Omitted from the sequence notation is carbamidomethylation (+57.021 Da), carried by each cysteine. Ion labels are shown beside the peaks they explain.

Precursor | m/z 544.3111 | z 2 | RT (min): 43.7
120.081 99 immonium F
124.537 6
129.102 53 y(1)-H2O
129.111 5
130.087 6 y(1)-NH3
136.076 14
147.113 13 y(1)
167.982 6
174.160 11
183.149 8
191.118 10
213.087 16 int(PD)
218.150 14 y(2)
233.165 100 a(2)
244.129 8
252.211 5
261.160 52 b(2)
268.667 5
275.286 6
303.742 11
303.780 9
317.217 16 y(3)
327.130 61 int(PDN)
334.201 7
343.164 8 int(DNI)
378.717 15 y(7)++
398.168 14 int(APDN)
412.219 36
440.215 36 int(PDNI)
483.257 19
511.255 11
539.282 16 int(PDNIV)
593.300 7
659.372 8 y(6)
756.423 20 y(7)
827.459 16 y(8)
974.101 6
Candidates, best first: {"IFAPDNIVAK": "99%"}
Mods: none
Elemental formula: C51H82N12O14
Calculated mass: 1086.6073 Da
Precursor error: +0.3 ppm
Explained intensity: 75%
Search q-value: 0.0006
Protein's organism: Drosophila melanogaster
Observed mass: 1086.608 Da
Order not fixed by the main ion series: I1-F2, D5-I7

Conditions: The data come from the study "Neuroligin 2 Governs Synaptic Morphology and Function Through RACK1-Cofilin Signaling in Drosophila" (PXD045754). Sample source (organism): Drosophila melanogaster. Sample details: extract: affinity pull-down. Proteins were proteolysed with trypsin. Instrument used: Q Exactive. Fragmentation used: HCD.